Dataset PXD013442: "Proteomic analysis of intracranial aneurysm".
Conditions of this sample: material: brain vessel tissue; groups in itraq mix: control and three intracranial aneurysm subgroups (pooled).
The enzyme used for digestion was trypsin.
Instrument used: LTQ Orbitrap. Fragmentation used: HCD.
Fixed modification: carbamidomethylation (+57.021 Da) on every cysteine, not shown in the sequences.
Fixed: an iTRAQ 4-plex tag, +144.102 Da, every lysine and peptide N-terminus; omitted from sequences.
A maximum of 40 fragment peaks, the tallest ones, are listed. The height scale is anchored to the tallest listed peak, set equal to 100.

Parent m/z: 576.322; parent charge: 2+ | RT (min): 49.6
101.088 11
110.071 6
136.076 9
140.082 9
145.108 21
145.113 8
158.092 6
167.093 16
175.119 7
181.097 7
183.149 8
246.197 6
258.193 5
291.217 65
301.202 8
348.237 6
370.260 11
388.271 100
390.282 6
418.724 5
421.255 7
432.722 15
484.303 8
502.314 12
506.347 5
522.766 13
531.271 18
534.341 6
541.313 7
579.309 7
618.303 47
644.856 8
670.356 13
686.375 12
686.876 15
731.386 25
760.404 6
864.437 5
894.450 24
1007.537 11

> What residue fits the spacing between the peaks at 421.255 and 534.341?
The peaks are 113.086 apart, matching leucine or isoleucine (L/I) with residue mass 113.084.

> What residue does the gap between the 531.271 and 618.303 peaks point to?
They sit 87.032 apart, and that matches serine (S) (residue mass 87.032).

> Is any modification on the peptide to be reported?
No, none.

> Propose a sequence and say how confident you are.
IYISGMAPR (confidence 0.99)

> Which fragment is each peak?
* 618.303 = y6
* 731.386 = y7
* 894.450 = y8
* 145.108 = cleaved tag
* 531.271 = y5
* 136.076 = immonium Y
* 175.119 = y1
* 421.255 = b2
* 158.092 = y1-NH3
* 534.341 = b3
* 506.347 = a3
* 258.193 = b1

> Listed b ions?
b1, b2 and b3.

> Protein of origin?
Vitronectin (VTN, P04004), residues 354 to 362.

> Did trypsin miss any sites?
None.

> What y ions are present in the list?
y1, y5, y6, y7 and y8.